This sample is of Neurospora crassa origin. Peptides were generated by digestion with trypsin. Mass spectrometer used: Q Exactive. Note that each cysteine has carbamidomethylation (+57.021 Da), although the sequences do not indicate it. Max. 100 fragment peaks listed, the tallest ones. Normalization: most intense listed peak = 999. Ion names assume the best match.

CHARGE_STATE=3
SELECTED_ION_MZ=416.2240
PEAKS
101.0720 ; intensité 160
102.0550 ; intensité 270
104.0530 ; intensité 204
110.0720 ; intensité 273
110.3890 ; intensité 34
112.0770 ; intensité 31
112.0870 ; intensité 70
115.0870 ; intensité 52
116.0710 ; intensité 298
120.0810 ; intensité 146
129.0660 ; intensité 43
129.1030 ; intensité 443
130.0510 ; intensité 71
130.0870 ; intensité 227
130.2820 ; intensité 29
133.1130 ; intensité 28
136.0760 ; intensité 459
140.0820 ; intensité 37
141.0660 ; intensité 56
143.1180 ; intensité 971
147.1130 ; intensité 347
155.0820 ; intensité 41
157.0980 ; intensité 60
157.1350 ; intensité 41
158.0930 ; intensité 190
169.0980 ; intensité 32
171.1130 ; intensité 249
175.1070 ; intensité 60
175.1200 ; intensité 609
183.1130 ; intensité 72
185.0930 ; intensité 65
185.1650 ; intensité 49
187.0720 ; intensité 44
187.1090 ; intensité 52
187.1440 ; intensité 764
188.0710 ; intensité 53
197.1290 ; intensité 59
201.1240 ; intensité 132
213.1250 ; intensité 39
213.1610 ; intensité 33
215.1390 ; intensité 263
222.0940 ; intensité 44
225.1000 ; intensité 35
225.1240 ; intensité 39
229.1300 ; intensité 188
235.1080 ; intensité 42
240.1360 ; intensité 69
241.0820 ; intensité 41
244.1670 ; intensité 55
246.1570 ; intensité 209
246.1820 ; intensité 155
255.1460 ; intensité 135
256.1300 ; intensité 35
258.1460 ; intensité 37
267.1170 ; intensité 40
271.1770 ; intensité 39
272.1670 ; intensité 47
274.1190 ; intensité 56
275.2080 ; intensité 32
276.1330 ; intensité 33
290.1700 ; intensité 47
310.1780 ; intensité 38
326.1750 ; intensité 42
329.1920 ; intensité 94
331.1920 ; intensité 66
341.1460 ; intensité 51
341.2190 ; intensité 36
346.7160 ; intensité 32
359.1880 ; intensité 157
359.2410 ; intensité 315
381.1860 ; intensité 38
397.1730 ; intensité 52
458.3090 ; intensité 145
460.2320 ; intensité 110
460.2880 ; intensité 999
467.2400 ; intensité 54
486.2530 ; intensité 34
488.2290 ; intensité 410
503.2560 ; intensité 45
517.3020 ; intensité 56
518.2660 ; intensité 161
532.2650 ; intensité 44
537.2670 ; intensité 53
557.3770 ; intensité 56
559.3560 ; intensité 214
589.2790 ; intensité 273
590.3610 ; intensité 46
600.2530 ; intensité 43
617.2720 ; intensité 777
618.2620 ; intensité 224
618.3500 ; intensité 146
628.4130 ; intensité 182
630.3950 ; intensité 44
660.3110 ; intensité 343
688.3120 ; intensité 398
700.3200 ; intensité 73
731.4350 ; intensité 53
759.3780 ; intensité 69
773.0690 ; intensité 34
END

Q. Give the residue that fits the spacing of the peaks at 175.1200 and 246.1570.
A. The distance between the peaks is 71.0370, which fits the residue mass of alanine (A), 71.0371.

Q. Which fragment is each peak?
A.
mz,ion
460.2880,y4
617.2720,b5
175.1200,y1
488.2290,b4
688.3120,b6
660.3110,a6
359.2410,y3
589.2790,a5
102.0550,Imm-E
559.3560,y5
246.1570,y2
104.0530,Imm-M
158.0930,y1-NH3
229.1300,y2-NH3
359.1880,b3
460.2320,a4
112.0870,Imm-R-NH3
331.1920,a3
537.2670,y10-NH3 2+
630.3950,y6
600.2530,b5-NH3
271.1770,y5-H2O 2+

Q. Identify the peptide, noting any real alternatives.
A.
* RAMEEAVTLAR - 99%

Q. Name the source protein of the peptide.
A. RNA binding protein (NCU06684, V5ILH6), residues 205 to 215.

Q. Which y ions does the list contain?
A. y1, y2, y3, y4, y5 and y6.